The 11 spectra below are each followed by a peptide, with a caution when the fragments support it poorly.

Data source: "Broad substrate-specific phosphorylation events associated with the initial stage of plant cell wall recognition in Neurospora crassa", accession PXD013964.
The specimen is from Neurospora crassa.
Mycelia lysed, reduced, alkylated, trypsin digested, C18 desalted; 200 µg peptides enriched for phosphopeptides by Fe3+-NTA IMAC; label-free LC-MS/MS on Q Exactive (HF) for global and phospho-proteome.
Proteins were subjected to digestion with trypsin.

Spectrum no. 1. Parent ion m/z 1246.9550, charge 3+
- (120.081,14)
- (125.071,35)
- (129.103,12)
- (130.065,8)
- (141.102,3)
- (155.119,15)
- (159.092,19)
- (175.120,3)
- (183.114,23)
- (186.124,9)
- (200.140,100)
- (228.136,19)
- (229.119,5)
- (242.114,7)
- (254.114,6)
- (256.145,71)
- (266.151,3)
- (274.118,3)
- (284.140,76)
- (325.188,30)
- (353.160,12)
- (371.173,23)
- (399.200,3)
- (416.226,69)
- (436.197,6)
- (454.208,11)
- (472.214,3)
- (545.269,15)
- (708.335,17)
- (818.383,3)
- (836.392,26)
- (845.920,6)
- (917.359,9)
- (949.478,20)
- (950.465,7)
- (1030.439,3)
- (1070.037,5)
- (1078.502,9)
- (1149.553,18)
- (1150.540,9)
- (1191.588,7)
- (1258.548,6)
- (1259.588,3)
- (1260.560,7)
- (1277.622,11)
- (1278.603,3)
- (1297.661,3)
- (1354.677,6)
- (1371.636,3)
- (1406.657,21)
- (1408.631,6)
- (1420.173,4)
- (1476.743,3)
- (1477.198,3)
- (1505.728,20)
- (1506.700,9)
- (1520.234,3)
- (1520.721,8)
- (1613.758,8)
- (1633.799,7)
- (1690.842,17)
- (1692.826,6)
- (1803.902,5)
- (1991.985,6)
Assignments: {"y1 +R": 175.12, "y4 +PSG": 416.23, "y5 +E": 545.27, "y6 +Y": 708.34, "y7 +Q": 836.39, "y8 +I": 949.48, "y9 +E": 1078.50, "y10 +A": 1149.55, "y11 +Q": 1277.62, "y12 +E": 1406.66, "y13 +V": 1505.73, "y14 +K": 1633.80, "y15 +G": 1690.84, "y15²⁺": 845.92, "y16 +I": 1803.90, "y18 +ST": 1991.99, "y19²⁺ +F": 1070.04, "y24²⁺": 1354.68, "y26²⁺ +N(deam)E": 1476.74, "y27²⁺ +S": 1520.23, "b2 +NL": 228.14, "b3 +P": 325.19, "b9": 1030.44, "b11 +DL": 1258.55, "y4-NH3": 399.20, "y7-H2O": 818.38, "y11-H2O": 1259.59, "a2": 200.14, "int(GK)": 186.12, "int(DL)": 229.12, "int(PSG)": 242.11, "int(PW-CO)": 256.15, "int(WS)": 274.12, "int(PW)": 284.14, "int(PWS-H2O)": 353.16, "int(PWS)": 371.17, "imm. F": 120.08, "imm. W": 159.09}
Candidates, best first: {"NLPWSTSN(deam)EDLVELFSTIGKVEQAEIQYEPSGR as its M+1 isotope": "80%", "NLPWSTSNEDLVELFSTIGKVEQAEIQYEPSGR as its M+2 isotope": "5%"}
Protein match: RNP domain-containing protein (NCU02404, V5ILJ4)

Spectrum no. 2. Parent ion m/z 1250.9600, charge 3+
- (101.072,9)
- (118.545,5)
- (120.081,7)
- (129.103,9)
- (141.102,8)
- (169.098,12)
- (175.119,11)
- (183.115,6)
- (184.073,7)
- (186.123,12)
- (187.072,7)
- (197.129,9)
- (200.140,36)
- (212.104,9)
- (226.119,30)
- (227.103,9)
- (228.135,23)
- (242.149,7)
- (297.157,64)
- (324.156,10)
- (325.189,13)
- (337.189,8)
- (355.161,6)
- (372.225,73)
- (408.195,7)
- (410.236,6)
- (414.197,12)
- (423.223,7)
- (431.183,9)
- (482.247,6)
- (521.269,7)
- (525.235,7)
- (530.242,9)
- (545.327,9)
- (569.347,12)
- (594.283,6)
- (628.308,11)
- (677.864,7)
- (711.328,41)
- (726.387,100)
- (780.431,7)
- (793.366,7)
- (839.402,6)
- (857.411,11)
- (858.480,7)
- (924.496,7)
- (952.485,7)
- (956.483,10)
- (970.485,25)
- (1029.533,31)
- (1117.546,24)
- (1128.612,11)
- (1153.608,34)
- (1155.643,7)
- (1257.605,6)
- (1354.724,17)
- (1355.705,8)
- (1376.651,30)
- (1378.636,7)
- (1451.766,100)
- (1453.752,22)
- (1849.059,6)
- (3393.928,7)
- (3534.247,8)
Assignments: {"y1 +R": 175.12, "y4 +ALW": 545.33, "y7 +AIE": 858.48, "y9 +GN": 1029.53, "y10 +V": 1128.61, "y12 +PE": 1354.72, "y12²⁺": 677.86, "y13 +P": 1451.77, "y13²⁺": 726.39, "b5": 628.31, "b7 +QT": 857.41, "b8 +I": 970.49, "b9 +F": 1117.55, "b11 +MQ": 1376.65, "b7-H2O": 839.40, "b8-H2O": 952.49, "int(QPA)": 297.16, "int(PPE)": 324.16, "int(PAQI)": 410.24, "int(PPEV)": 423.22, "int(PPEVGN)": 594.28, "imm. Q": 101.07, "imm. F": 120.08}
Candidates, best first: {"VEYHVQTIFMQPAQIEGDVLPPEVGNAIEALWR as its M+1 isotope": "50%", "VEYHVQTIFMQPAQ(deam)IEGDVLPPEVGNAIEALWR": "35%"}
Protein match: Guanine nucleotide-binding protein alpha-1 subunit (gna-1, Q05425)

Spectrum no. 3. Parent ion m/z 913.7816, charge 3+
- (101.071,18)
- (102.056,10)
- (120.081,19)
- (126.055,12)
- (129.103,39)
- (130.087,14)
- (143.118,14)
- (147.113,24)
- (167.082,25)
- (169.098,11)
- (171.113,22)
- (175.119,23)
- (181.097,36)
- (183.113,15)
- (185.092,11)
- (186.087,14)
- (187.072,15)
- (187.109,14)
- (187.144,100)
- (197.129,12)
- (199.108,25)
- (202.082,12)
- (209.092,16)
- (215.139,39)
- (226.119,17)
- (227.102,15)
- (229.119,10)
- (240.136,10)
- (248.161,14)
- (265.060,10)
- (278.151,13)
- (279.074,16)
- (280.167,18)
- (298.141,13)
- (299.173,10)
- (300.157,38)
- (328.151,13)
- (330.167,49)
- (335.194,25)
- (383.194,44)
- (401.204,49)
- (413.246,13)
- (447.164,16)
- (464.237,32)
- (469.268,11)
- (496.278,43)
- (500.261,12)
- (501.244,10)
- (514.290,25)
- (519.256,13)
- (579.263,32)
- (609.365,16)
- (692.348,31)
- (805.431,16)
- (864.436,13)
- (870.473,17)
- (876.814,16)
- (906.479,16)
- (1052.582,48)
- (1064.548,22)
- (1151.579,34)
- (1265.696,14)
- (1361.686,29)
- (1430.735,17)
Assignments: {"y1 +K": 147.11, "y2 +T": 248.16, "y3 +S": 335.19, "y4 +E": 464.24, "y5 +D": 579.26, "y6 +L": 692.35, "y7 +L": 805.43, "y8 +T": 906.48, "y10 +GT": 1064.55, "y11 +S": 1151.58, "b2 +TI": 215.14, "b3 +D": 330.17, "b4 +A": 401.20, "b5 +L": 514.29, "y1-H2O": 129.10, "y1-NH3": 130.09, "y14-H3PO4": 1430.74, "b2-H2O": 197.13, "b4-H2O": 383.19, "b5-H2O": 496.28, "b6-H2O": 609.37, "a2": 187.14, "int(LG-CO)": 143.12, "int(SP-H2O)": 167.08, "int(LG)": 171.11, "int(PT-H2O)": 181.10, "int(SP)": 185.09, "int(GQ)": 186.09, "int(DA)": 187.07, "int(PT)": 199.11, "int(NS)": 202.08, "int(ID)": 229.12, "int(PS(ph))": 265.06, "int(LGQ)": 299.17, "int(IDA)": 300.16, "imm. Q": 101.07, "imm. E": 102.06}
Candidates, best first: {"TIDALLGQNSPTPS(ph)ISGTTLLDESTK": "35%", "TIDALLGQNSPT(ph)PSISGTTLLDESTK": "35%", "TIDALLGQNS(ph)PTPSISGTTLLDESTK": "30%"}
Protein match: Phosphatidylserine decarboxylase proenzyme 1, mitochondrial (PSD1, Q1K800)

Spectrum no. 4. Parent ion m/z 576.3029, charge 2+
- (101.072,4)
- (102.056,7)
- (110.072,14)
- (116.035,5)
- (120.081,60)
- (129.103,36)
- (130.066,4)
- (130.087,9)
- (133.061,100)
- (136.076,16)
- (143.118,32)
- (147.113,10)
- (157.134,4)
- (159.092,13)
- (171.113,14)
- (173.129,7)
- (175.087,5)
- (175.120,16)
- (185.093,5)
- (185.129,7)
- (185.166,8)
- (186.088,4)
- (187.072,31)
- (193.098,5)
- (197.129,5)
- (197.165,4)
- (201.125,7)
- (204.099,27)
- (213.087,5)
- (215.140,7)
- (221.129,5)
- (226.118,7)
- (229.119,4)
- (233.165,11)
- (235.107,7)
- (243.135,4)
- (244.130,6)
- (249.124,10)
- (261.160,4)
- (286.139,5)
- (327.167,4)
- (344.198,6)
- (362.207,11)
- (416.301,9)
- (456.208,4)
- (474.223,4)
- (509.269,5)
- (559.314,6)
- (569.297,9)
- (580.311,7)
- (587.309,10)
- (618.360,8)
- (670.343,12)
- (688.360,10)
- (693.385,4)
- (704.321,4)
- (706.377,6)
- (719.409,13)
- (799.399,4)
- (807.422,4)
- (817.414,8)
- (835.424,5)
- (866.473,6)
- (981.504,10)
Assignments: {"y1 +R": 175.12, "y3 +KL": 416.30, "y5 +SD": 618.36, "y6 +T": 719.41, "y7 +F": 866.47, "y8 +D": 981.50, "b2 +GL": 171.11, "b3 +D": 286.14, "a2": 143.12, "imm. F": 120.08}
Candidates, best first: {"GLDFTSDKLR": "85%"}
Protein match: Small ribosomal subunit protein eS1 (rps1, Q871N9)

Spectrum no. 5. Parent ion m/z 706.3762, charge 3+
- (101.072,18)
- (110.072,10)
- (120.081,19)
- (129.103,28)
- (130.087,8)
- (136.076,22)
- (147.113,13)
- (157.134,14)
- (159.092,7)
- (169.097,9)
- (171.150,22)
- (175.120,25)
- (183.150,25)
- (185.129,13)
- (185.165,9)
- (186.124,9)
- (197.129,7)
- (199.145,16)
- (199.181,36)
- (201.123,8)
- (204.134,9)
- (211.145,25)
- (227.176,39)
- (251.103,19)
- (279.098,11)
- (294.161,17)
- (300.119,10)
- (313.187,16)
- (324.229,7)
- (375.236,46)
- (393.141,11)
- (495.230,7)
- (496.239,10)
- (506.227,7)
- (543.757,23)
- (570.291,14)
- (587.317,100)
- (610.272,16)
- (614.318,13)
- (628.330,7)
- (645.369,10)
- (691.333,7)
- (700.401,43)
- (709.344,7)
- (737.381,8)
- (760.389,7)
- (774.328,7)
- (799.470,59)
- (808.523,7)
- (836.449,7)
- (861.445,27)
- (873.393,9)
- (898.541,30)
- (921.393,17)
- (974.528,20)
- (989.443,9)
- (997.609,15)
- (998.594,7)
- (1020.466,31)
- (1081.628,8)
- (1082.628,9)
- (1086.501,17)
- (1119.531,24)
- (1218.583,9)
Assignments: {"y1 +R": 175.12, "y3 +SI": 375.24, "y5 +PD": 587.32, "y5²⁺": 294.16, "y6 +L": 700.40, "y7 +V": 799.47, "y8 +V": 898.54, "y9 +V": 997.61, "b2 +DY": 279.10, "b3 +N": 393.14, "b4 +L": 506.23, "b6 +GK": 691.33, "b8 +DD": 921.39, "b9 +V": 1020.47, "b10 +V": 1119.53, "y5-NH3": 570.29, "a2": 251.10, "int(VV-CO)": 171.15, "int(LP-CO)": 183.15, "int(GK)": 186.12, "int(VV)": 199.15, "int(SI)": 201.12, "int(LP)": 211.15, "int(PDS)": 300.12, "imm. Y": 136.08}
Candidates, best first: {"DYNLGKDDVVVVVLPDSIR as its M+1 isotope": "99%"}
Protein match: Cystathionine beta-synthase (NCU08216, Q7S3M7)

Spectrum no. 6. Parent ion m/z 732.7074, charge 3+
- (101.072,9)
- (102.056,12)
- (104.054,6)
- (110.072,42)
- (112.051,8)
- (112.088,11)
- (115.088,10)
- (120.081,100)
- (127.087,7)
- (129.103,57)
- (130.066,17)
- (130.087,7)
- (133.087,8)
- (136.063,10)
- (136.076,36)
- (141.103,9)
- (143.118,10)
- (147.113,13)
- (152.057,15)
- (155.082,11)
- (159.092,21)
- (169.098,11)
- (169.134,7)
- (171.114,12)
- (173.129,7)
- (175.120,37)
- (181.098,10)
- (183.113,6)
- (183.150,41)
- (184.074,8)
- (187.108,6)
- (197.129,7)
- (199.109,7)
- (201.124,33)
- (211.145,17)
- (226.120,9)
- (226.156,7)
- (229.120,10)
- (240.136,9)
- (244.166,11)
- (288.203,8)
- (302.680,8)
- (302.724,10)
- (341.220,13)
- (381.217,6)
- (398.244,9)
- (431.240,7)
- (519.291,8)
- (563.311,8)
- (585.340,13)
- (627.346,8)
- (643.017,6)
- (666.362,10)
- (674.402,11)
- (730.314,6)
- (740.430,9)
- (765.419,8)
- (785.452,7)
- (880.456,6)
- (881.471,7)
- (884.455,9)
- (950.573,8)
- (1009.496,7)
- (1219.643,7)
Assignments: {"y1 +K": 147.11, "y2 +P": 244.17, "y3 +P": 341.22, "y3²⁺": 171.11, "y4 +G": 398.24, "y7 +ASA": 627.35, "y8 +I": 740.43, "y10 +PL": 950.57, "y1-H2O": 129.10, "y1-NH3": 130.09, "y2-H2O": 226.16, "y4-NH3": 381.22, "int(AGP)": 226.12, "imm. E": 102.06, "imm. H": 110.07, "imm. F": 120.08}
Candidates, best first: {"HSAHLGETFS(ph)VPLIASAGPPK": "45%", "HS(ph)AHLGETFSVPLIASAGPPK": "15%", "HSAHLGET(ph)FSVPLIASAGPPK": "10%"}

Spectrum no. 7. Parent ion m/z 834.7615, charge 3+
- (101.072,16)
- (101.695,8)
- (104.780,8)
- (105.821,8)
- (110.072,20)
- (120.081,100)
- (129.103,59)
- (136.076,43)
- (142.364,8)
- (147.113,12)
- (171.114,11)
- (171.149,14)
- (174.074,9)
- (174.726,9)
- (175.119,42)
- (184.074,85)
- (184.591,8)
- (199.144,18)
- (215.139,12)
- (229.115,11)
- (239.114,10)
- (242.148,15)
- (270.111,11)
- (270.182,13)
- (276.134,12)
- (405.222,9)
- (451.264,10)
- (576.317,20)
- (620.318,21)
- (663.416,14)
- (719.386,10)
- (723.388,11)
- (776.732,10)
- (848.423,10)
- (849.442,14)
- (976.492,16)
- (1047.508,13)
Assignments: {"y1 +R": 175.12, "y3 +MV": 405.22, "y5 +SQ": 620.32, "y6 +V": 719.39, "y7 +E": 848.42, "y8 +Q": 976.49, "y9 +A": 1047.51, "b2 +HT": 239.11, "b4 +IV": 451.26, "b6 +LV": 663.42, "int(LVG)": 270.18, "imm. Q": 101.07, "imm. H": 110.07, "imm. F": 120.08}
Candidates, best first: {"HTIVLVGDGSFQVTAQEVSQMVR as its M+1 isotope": "60%", "HTIVLVGDGSFQ(deam)VTAQEVSQMVR": "30%"}
Protein match: Pyruvate decarboxylase (cfp, P33287)

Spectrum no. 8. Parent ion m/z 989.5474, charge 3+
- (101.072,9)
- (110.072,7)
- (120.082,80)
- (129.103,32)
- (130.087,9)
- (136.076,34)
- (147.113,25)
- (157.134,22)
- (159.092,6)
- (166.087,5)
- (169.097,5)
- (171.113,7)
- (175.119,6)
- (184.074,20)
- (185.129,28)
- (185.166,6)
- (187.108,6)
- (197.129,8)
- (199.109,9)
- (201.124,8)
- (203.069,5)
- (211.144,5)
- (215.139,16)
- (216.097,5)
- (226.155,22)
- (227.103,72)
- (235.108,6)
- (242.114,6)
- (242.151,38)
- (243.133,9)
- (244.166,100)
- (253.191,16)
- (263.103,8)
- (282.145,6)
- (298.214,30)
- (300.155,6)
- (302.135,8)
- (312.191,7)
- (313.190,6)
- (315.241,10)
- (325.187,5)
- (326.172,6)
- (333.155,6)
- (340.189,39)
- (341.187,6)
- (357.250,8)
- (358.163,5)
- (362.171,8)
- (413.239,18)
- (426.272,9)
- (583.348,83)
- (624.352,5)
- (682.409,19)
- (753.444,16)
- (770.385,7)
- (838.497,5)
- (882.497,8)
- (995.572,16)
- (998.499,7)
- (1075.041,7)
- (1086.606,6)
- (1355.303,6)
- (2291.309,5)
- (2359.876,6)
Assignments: {"y1 +K": 147.11, "y2 +P": 244.17, "y3 +I": 357.25, "y5 +PE": 583.35, "y6 +V": 682.41, "y7 +A": 753.44, "y8 +E": 882.50, "y9 +I": 995.57, "b2 +AL": 185.13, "b3 +L": 298.21, "b4 +Q": 426.27, "b8": 838.50, "y1-H2O": 129.10, "y1-NH3": 130.09, "y2-H2O": 226.16, "a2": 157.13, "int(SV-H2O)": 169.10, "int(AV)": 171.11, "int(SV)": 187.11, "int(VP)": 197.13, "int(PT)": 199.11, "int(IP)": 211.14, "int(TI)": 215.14, "int(PE)": 227.10, "int(DF-CO)": 235.11, "int(LQ)": 242.15, "int(LE)": 243.13, "int(DF)": 263.10, "int(PTT-H2O)": 282.15, "int(PTT)": 300.16, "int(DSV)": 302.14, "int(VPE)": 326.17, "int(PEI)": 340.19, "int(LED)": 358.16, "int(VDF)": 362.17, "int(PTTI)": 413.24, "imm. Q": 101.07, "imm. F": 120.08}
Candidates, best first: {"ALLQPTTILEDLDSVDFVIEAVPEIPK as its M+1 isotope": "90%"}
Protein match: 3-hydroxybutyryl CoA dehydrogenase (NCU09553, Q7S2A8)

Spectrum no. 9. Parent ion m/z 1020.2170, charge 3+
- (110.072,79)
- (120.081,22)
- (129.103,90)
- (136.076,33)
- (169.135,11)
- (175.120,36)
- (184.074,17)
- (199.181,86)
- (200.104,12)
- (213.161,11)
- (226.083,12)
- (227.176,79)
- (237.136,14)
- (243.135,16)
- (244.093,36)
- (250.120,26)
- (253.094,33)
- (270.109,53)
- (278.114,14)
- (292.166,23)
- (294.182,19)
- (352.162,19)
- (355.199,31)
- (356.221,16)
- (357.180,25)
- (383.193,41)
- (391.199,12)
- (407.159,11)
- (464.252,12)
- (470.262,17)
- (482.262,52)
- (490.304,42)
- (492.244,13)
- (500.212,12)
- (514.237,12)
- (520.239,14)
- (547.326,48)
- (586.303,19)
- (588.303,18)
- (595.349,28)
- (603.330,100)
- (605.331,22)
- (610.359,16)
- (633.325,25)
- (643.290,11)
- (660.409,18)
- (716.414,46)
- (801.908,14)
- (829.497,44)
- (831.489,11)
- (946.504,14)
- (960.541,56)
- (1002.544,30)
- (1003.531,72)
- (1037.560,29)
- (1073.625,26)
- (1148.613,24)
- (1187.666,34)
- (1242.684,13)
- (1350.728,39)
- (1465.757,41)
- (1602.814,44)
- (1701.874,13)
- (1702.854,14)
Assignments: {"y1 +R": 175.12, "y5": 603.33, "y6 +L": 716.41, "y7 +L": 829.50, "y8 +M": 960.54, "y9 +L": 1073.63, "y10 +N": 1187.67, "y11 +Y": 1350.73, "y12 +D": 1465.76, "y13 +H": 1602.81, "y13²⁺": 801.91, "y14 +V": 1701.87, "y20²⁺": 1148.61, "b2 +IL": 227.18, "b3 +E": 356.22, "b4 +N": 470.26, "b5 +Y": 633.33, "b11": 1242.68, "y5-NH3": 586.30, "a2": 199.18, "a5": 605.33, "int(IV)": 213.16, "int(EN-H2O)": 226.08, "int(VH)": 237.14, "int(LE)": 243.14, "int(EN)": 244.09, "int(NY-CO)": 250.12, "int(HD)": 253.09, "int(PGD)": 270.11, "int(NY)": 278.11, "int(YK)": 292.17, "int(VHD)": 352.16, "int(LEN)": 357.18, "int(PGDI)": 383.19, "int(YNL)": 391.20, "int(ENY)": 407.16, "int(PGDIV)": 482.26, "int(LENY)": 520.24, "int(PGDIVI)": 595.35, "imm. H": 110.07, "imm. Y": 136.08}
Candidates, best first: {"ILENYKPGDIVIVHDYNLMLLPSMLR as its M+2 isotope": "99%"}
Protein match: Trehalose-phosphatase (NCU05041, Q7RX47)

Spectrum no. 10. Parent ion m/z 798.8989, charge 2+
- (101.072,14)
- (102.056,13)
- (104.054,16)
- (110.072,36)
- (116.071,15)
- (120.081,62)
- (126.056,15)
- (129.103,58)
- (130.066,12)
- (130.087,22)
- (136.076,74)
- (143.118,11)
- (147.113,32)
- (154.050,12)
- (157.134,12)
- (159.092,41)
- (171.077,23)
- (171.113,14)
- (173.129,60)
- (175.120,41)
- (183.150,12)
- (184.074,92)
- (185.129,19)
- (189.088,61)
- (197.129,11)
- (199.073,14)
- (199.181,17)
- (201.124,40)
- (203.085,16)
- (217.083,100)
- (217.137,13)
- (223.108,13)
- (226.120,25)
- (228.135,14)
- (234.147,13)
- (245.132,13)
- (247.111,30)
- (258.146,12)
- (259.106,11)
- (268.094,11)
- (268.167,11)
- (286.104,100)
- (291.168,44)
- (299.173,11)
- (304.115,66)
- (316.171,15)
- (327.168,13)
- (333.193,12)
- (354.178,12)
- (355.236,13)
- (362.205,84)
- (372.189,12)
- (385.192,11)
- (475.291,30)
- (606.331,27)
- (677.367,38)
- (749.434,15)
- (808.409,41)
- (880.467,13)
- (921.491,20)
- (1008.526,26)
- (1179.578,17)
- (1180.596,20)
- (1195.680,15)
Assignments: {"y1 +K": 147.11, "y2 +S": 234.15, "y3 +G": 291.17, "y4 +A": 362.21, "y5 +I": 475.29, "y6 +M": 606.33, "y7 +A": 677.37, "y8 +M": 808.41, "y9 +L": 921.49, "y10 +S": 1008.53, "b2 +SE": 217.08, "b3 +S": 304.12, "y1-H2O": 129.10, "y1-NH3": 130.09, "b2-H2O": 199.07, "b3-H2O": 286.10, "a2": 189.09, "int(LG-CO)": 143.12, "int(IA-CO)": 157.13, "int(LG)": 171.11, "int(SL-CO)": 173.13, "int(IA)": 185.13, "int(SL)": 201.12, "int(MA)": 203.09, "int(LM-CO)": 217.14, "int(LM)": 245.13, "int(SLG)": 258.15, "int(GNS)": 259.11, "int(LMA)": 316.17, "int(SLGN)": 372.19, "imm. E": 102.06, "imm. M": 104.05}
Candidates, best first: {"SESLGNSLMAMIAGSK as its M+1 isotope": "99%"}
Protein match: Zinc finger C2H2 LYAR-type domain-containing protein (NCU03274, V5IR20)

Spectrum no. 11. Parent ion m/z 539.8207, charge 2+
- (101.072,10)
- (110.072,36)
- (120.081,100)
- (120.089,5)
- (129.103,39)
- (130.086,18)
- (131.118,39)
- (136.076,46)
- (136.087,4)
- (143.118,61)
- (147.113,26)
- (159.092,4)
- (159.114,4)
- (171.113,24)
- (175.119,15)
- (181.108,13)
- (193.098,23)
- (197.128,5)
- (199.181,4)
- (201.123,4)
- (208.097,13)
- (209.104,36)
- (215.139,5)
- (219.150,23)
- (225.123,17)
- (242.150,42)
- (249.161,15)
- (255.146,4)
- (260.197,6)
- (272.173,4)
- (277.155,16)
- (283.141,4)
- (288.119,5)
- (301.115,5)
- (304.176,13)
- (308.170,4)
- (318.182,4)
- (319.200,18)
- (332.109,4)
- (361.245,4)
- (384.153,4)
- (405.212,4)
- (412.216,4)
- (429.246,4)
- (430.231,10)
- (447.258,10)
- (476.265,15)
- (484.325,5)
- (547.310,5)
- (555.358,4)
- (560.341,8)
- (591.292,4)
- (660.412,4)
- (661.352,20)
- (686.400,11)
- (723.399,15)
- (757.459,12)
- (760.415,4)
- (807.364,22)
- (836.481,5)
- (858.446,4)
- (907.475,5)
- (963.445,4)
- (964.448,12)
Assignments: {"y1 +K": 147.11, "y3 +TA": 319.20, "y4 +Q": 447.26, "y5 +I": 560.34, "y6 +Y": 723.40, "y7 +I": 836.48, "b2 +LQ": 242.15, "y1-H2O": 129.10, "y1-NH3": 130.09, "y2-NH3": 201.12, "y4-H2O": 429.25, "y4-NH3": 430.23, "b2-NH3": 225.12, "int(QIY)": 405.21, "imm. Q": 101.07, "imm. Y": 136.08}
Candidates, best first: {"LQIYIQTAK as its M+1 isotope": "99%"}
Protein match: Nucleolar essential protein 1 (NCU02428, V5IKE3)